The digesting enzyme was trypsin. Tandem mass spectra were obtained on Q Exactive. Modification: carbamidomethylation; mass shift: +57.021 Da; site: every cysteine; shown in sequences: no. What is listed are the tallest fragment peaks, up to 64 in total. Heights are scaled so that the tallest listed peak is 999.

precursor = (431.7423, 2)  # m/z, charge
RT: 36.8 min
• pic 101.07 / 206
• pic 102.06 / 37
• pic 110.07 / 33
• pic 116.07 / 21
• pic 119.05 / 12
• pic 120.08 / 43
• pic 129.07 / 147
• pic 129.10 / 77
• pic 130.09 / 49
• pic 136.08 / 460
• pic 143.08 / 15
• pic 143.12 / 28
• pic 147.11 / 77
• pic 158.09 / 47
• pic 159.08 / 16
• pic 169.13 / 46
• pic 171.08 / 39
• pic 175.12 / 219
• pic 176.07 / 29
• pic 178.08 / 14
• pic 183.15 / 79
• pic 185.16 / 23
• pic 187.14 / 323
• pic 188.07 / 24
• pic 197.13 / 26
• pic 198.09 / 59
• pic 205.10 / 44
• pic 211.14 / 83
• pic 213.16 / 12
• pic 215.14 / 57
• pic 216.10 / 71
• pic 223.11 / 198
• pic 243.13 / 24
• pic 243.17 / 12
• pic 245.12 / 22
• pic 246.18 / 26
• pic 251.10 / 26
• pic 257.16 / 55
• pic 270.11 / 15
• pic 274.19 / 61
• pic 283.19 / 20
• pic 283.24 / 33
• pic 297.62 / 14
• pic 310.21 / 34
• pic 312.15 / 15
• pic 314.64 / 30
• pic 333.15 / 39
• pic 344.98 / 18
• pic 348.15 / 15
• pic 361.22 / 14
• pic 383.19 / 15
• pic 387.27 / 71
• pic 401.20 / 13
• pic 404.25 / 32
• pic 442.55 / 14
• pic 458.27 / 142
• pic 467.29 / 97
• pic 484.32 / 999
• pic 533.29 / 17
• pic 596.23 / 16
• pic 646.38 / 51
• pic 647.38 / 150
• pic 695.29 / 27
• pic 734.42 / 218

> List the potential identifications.
GASYPLVR
Estimated confidence: 0.99
Other possibilities: n/a

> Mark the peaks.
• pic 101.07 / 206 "?"
• pic 102.06 / 37 "?"
• pic 110.07 / 33 "?"
• pic 116.07 / 21 "?"
• pic 119.05 / 12 "?"
• pic 120.08 / 43 "?"
• pic 129.07 / 147 "b2"
• pic 129.10 / 77 "?"
• pic 130.09 / 49 "?"
• pic 136.08 / 460 "imm. Y"
• pic 143.08 / 15 "?"
• pic 143.12 / 28 "?"
• pic 147.11 / 77 "?"
• pic 158.09 / 47 "y1-NH3"
• pic 159.08 / 16 "int(AS)"
• pic 169.13 / 46 "?"
• pic 171.08 / 39 "?"
• pic 175.12 / 219 "y1"
• pic 176.07 / 29 "?"
• pic 178.08 / 14 "?"
• pic 183.15 / 79 "int(PL-CO)"
• pic 185.16 / 23 "int(LV-CO)"
• pic 187.14 / 323 "?"
• pic 188.07 / 24 "?"
• pic 197.13 / 26 "?"
• pic 198.09 / 59 "b3-H2O"
• pic 205.10 / 44 "?"
• pic 211.14 / 83 "int(PL)"
• pic 213.16 / 12 "int(LV)"
• pic 215.14 / 57 "?"
• pic 216.10 / 71 "b3"
• pic 223.11 / 198 "int(SY-CO)"
• pic 243.13 / 24 "?"
• pic 243.17 / 12 "?"
• pic 245.12 / 22 "?"
• pic 246.18 / 26 "?"
• pic 251.10 / 26 "int(SY)"
• pic 257.16 / 55 "y2-NH3"
• pic 270.11 / 15 "?"
• pic 274.19 / 61 "y2"
• pic 283.19 / 20 "?"
• pic 283.24 / 33 "?"
• pic 297.62 / 14 "?"
• pic 310.21 / 34 "int(PLV)"
• pic 312.15 / 15 "?"
• pic 314.64 / 30 "?"
• pic 333.15 / 39 "?"
• pic 344.98 / 18 "?"
• pic 348.15 / 15 "int(SYP)"
• pic 361.22 / 14 "?"
• pic 383.19 / 15 "?"
• pic 387.27 / 71 "y3"
• pic 401.20 / 13 "?"
• pic 404.25 / 32 "?"
• pic 442.55 / 14 "?"
• pic 458.27 / 142 "?"
• pic 467.29 / 97 "y4-NH3"
• pic 484.32 / 999 "y4"
• pic 533.29 / 17 "?"
• pic 596.23 / 16 "?"
• pic 646.38 / 51 "?"
• pic 647.38 / 150 "y5"
• pic 695.29 / 27 "?"
• pic 734.42 / 218 "y6"

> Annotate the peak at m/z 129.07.
That peak, m/z 129.07, is b2: the first 2 residues (GA), charge 1+.